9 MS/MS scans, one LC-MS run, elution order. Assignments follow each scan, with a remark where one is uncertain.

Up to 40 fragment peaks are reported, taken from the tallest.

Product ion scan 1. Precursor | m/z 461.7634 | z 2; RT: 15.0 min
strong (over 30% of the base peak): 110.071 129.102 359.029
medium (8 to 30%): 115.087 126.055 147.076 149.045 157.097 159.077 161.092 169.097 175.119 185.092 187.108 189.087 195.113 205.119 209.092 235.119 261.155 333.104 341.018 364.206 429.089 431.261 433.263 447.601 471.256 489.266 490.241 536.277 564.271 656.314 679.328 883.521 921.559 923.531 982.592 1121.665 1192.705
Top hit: KSSSKVTSV (prob. 0.60)
Annotated peaks: 187.108 is y2-18, 205.119 is y2

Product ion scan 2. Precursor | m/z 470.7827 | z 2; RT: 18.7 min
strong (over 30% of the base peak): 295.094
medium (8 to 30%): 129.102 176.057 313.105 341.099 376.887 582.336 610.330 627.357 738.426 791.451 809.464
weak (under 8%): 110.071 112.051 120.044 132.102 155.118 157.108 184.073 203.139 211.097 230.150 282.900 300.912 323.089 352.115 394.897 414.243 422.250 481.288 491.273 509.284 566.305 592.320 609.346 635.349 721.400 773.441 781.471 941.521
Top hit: RPPASTKAL (prob. 0.99)
Annotated peaks: 132.102 is y1, 203.139 is y2, 422.250 is b4, 481.288 is a5, 491.273 is b5-18, 509.284 is b5, 582.336 is a6, 592.320 is b6-18, 610.330 is b6, 721.400 is b7-17, 738.426 is b7, 781.471 is a8, 791.451 is b8-18, 809.464 is b8

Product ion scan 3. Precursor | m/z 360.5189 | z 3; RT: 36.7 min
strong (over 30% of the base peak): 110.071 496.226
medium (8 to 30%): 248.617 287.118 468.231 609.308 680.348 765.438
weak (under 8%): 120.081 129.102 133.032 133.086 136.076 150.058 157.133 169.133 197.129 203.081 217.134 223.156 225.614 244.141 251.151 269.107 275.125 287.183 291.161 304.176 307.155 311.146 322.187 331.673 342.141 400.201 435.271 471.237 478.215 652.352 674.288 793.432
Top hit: RSDHLALHM (prob. 0.99)
Annotated peaks: 110.071 is imm H, 150.058 is y1, 223.156 is int HL-28, 244.141 is b2, 248.617 is b4^2, 251.151 is int HL, 269.107 is y2-18, 287.118 is y2, 322.187 is int HLA, 331.673 is b6-18^2, 342.141 is b3-17, 400.201 is y3, 435.271 is int HLAL, 468.231 is a4, 471.237 is y4, 478.215 is b4-18, 496.226 is b4, 609.308 is b5, 652.352 is a6, 680.348 is b6, 765.438 is a7, 793.432 is b7

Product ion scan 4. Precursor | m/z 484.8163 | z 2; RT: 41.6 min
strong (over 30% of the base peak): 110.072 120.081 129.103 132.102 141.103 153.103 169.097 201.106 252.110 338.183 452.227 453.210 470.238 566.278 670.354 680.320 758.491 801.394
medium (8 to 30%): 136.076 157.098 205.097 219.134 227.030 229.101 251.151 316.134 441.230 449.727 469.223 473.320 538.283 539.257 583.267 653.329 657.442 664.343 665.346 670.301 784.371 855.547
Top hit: LPTALKGRL (prob. 0.90)
Annotated peaks: 132.102 is y1, 473.320 is y4, 657.442 is y6, 758.491 is y7, 855.547 is y8

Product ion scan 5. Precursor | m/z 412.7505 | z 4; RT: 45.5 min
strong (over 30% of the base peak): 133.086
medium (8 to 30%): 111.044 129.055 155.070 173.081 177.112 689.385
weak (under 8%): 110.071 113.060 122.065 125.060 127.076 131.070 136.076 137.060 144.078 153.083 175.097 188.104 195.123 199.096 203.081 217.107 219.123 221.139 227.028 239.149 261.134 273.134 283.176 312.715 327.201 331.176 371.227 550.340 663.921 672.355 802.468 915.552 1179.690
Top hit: SPHKVAIIIPFRNR (prob. 0.90)
Annotated peaks: 110.071 is imm H, 550.340 is y9^2, 663.921 is y11^2, 672.355 is y5-17, 689.385 is y5, 802.468 is y6, 915.552 is y7

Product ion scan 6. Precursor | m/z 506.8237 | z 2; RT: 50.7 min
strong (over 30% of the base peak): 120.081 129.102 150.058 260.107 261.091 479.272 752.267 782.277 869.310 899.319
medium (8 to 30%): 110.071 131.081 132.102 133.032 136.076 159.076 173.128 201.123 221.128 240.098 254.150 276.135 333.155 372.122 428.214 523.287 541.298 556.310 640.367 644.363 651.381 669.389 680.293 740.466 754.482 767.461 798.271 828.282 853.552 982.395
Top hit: KPDSKIVLL (prob. 0.75); or DPSKLVKLI (prob. 0.15)
Annotated peaks, assuming the first: 132.102 is y1, 428.214 is b4, 556.310 is b5, 651.381 is b6-18, 669.389 is b6

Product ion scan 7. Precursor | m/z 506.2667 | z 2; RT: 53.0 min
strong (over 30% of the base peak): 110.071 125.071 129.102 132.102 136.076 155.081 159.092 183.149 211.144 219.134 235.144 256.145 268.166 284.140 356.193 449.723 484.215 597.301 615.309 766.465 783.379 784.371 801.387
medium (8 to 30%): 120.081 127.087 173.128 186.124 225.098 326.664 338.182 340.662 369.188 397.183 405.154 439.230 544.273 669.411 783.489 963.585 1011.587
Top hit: LPWASTHSL (prob. 0.99)
Annotated peaks: 110.071 is imm H, 132.102 is y1, 159.092 is imm W, 183.149 is a2, 211.144 is b2, 219.134 is y2, 225.098 is int HS, 256.145 is int PW-28, 284.140 is int PW, 338.182 is y3-18, 356.193 is y3, 397.183 is int ASTH, 439.230 is y4-18, 449.723 is y8^2, 544.273 is y5, 597.301 is y6-18, 615.309 is y6, 783.379 is y7-18, 801.387 is y7

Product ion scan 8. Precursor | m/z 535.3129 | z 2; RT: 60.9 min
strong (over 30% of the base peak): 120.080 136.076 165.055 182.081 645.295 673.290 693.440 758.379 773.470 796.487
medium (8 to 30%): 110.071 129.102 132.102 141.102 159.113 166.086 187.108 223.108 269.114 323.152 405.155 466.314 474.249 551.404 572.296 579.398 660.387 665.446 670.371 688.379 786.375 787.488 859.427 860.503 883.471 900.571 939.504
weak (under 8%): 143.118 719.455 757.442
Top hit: RPVIINMNL (prob. 0.90)
Annotated peaks: 132.102 is y1, 466.314 is b4, 551.404 is a5, 579.398 is b5, 665.446 is a6, 693.440 is b6

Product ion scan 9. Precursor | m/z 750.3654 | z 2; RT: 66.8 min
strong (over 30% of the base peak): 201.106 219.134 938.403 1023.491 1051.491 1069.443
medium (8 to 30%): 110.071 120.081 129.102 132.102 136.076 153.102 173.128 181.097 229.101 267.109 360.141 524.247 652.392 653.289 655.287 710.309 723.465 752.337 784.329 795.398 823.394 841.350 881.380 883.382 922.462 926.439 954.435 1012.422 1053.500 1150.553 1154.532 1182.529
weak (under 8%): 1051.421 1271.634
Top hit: MPMGSLEHEGLVSL (prob. 0.99)
Annotated peaks: 110.071 is imm H, 132.102 is y1, 201.106 is a2, 219.134 is y2, 229.101 is b2, 360.141 is b3, 883.382 is b8, 1012.422 is b9, 1069.443 is b10, 1154.532 is a11, 1182.529 is b11, 1271.634 is y12

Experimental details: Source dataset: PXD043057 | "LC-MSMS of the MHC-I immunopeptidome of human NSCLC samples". Sample origin: Homo sapiens. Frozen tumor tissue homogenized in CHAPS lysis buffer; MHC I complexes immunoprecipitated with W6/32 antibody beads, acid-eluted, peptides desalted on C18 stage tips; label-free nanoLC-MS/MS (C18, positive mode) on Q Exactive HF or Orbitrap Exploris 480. Sample conditions: material: lung tumor tissue; clinical group: non-small cell lung carcinoma; extract: MHC class I immunoprecipitation (W6/32), eluted peptides. The workflow contained no protease digestion step.